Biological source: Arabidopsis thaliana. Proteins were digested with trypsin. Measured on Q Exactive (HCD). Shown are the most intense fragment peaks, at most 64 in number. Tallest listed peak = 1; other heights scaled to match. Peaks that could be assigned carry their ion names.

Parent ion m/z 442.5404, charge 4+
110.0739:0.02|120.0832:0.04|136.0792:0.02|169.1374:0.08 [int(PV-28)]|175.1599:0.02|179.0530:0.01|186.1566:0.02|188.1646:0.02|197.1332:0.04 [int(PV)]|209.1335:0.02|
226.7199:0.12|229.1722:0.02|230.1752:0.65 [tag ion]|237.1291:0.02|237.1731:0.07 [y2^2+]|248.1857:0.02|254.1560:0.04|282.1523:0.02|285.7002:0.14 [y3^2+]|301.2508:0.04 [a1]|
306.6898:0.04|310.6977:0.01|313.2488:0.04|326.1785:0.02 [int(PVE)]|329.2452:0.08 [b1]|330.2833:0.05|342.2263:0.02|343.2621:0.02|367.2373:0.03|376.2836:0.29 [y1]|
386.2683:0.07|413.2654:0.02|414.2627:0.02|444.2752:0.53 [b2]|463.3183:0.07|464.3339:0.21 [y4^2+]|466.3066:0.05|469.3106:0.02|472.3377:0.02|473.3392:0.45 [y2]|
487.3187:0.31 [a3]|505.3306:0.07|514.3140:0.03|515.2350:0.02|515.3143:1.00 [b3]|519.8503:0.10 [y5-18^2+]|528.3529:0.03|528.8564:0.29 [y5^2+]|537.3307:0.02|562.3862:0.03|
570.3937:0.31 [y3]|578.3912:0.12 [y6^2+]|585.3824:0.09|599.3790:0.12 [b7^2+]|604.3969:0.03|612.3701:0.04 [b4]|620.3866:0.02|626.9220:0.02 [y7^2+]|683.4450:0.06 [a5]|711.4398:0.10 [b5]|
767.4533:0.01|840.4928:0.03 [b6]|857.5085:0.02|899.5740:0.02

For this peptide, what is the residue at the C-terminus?
The residue is lysine (K).

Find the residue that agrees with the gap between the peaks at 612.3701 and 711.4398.
The separation is 99.0697, consistent with valine (V) at residue mass 99.0684.

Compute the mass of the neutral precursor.
The neutral mass is 1766.132 Da, from (m/z − 1.00728) × 4.

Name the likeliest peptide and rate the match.
(+229.16)-VDAPVEK(+229.16)PPK(+229.16) [99%]

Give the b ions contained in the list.
b1, b2, b3, b4, b5, b6 and b7.

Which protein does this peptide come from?
Large ribosomal subunit protein eL6y (RPL6B, Q9C9C6), residues 54 to 63; number of other genes with the same peptide: 4.

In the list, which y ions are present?
y1, y2, y3, y4, y5, y6 and y7.

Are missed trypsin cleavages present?
There are none.